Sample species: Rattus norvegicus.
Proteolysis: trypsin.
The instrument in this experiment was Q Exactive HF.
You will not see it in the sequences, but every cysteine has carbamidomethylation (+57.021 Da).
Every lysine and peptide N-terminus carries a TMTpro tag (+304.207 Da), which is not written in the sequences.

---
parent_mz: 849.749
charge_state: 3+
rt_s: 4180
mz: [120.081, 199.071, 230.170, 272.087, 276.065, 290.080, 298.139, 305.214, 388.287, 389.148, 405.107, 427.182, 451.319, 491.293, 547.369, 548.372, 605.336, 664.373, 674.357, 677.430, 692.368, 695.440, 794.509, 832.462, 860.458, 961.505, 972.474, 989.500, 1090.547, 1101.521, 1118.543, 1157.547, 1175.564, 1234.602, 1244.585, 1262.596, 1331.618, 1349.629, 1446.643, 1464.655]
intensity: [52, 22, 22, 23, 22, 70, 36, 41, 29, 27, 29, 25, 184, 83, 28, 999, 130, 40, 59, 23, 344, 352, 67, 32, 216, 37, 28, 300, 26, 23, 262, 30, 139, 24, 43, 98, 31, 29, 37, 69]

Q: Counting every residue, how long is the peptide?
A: It contains 17 residues.

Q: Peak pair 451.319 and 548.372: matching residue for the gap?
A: A difference of 97.053 is observed; it matches proline (P), residue mass 97.053.

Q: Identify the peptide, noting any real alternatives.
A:
1. WNSPAEEGSSDCEVFPK: 99%

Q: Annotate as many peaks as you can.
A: 548.37 y2+, 695.44 y3+, 692.37 b3+, 989.50 b6+, 1118.54 b7+, 860.46 b5+, 451.32 y1+, 1175.56 b8+, 605.34 b2+, 1262.60 b9+, 491.29 b1+, 290.08 internal-CE, 1464.66 b11+, 794.51 y4+, 674.36 b3-H2O+, 120.08 immonium F, 1244.59 b9-H2O+, 305.21 whole tag, 664.37 a3+, 1446.64 b11-H2O+, 961.51 a6+, 298.14 internal-PAE, 832.46 a5+, 1331.62 b10-H2O+, 1157.55 b8-H2O+, 1349.63 b10+, 405.11 internal-DCE, 972.47 b6-NH3+, 389.15 internal-CEV, 1090.55 a7+, 427.18 internal-PAEE, 1234.60 a9+, 1101.52 b7-NH3+, 677.43 y3-H2O+, 276.07 internal-DC

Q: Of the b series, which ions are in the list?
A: b1, b2, b3, b5, b6, b7, b8, b9, b10 and b11.

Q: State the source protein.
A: Heat shock 70 kDa protein 4 (Hspa4, O88600), residues 406 to 422.

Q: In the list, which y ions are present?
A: y1, y2, y3 and y4.